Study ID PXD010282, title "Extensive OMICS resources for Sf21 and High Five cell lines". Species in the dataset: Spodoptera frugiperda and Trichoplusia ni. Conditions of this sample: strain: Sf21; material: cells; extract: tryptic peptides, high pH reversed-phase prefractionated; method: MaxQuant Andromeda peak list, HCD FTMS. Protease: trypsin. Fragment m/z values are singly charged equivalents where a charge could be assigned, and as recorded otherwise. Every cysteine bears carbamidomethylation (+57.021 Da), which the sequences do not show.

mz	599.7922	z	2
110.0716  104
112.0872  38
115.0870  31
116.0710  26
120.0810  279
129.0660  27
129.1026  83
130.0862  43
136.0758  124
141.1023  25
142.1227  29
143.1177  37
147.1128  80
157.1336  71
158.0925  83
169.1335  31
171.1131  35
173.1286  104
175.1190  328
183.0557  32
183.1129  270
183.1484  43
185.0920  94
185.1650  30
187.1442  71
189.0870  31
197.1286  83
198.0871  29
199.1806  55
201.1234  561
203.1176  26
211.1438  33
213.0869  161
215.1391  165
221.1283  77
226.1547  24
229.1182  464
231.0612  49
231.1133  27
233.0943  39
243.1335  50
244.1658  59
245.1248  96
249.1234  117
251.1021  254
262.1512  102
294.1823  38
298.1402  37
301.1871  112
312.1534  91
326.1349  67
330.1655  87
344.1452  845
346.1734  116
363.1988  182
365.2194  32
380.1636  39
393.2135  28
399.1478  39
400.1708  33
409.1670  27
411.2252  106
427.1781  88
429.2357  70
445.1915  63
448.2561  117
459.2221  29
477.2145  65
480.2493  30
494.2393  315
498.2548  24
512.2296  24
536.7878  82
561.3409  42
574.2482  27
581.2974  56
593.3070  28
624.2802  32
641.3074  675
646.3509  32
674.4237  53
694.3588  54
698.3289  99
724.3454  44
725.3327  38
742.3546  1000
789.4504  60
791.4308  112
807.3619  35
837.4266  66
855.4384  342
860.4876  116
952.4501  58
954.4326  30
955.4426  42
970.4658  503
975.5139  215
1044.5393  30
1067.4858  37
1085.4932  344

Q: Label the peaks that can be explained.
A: 175.1190 is y1 +R, 262.1512 is y2 +S, 363.1988 is y3 +T, 494.2393 is y4 +M, 641.3074 is y5 +F, 742.3546 is y6 +T, 855.4384 is y7 +L, 970.4658 is y8 +D, 1085.4932 is y9 +D, 229.1182 is b2 +LD, 344.1452 is b3 +D, 158.0925 is y1-NH3, 245.1248 is y2-NH3, 346.1734 is y3-NH3, 477.2145 is y4-NH3, 624.2802 is y5-NH3, 312.1534 is y5-H2O++, 724.3454 is y6-H2O, 725.3327 is y6-NH3, 837.4266 is y7-H2O, 952.4501 is y8-H2O, 1067.4858 is y9-H2O, 326.1349 is b3-H2O, 201.1234 is a2, 187.1442 is internal LT-CO, 189.0870 is internal TS, 197.1286 is internal LT-H2O, 215.1391 is internal LT, 221.1283 is internal TF-CO, 231.0612 is internal DD, 231.1133 is internal TF-H2O, 233.0943 is internal MT, 249.1234 is internal TF, 330.1655 is internal DLT, 380.1636 is internal TFM, 445.1915 is internal DDLT, 112.0872 is immonium R-NH3, 120.0810 is immonium F

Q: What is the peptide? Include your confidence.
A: LDDLTFMTSR - 99%

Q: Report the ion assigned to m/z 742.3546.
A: m/z 742.3546 corresponds to y6, i.e. the last 6 residues (TFMTSR), charge 1+.